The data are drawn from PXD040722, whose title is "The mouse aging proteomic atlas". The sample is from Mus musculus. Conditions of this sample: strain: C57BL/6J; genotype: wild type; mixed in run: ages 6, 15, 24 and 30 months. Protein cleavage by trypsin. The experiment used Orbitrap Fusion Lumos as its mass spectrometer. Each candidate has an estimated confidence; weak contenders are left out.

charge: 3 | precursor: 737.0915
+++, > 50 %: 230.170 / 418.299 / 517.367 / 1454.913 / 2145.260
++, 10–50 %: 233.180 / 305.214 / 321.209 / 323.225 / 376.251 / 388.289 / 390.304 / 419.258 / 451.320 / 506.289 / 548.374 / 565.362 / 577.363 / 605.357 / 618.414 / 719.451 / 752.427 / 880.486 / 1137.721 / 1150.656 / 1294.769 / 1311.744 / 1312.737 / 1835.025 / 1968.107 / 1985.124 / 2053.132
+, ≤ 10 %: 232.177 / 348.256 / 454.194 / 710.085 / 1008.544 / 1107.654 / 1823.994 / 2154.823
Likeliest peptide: (+304.21)-NSVFQQGM(+15.99)K(+304.21)NK(+304.21) (confidence 99%)
Modified residues: a TMTpro tag on the N-terminus, oxidation on M8, a TMTpro tag on K9 and a TMTpro tag on K11; Molecular formula: C78[13C]21H164N20[15N]6O27S; Mass error: +0.9 ppm; Explained intensity: 21%; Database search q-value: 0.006; Order taken from the database: G7-K9
Peak assignments: 305.214 = whole tag; 419.258 = b1; 451.320 = y1; 506.289 = b2; 565.362 = y2; 577.363 = a3; 605.357 = b3; 752.427 = b4; 880.486 = b5; 1008.544 = b6; 1137.721 = y5-CH4SO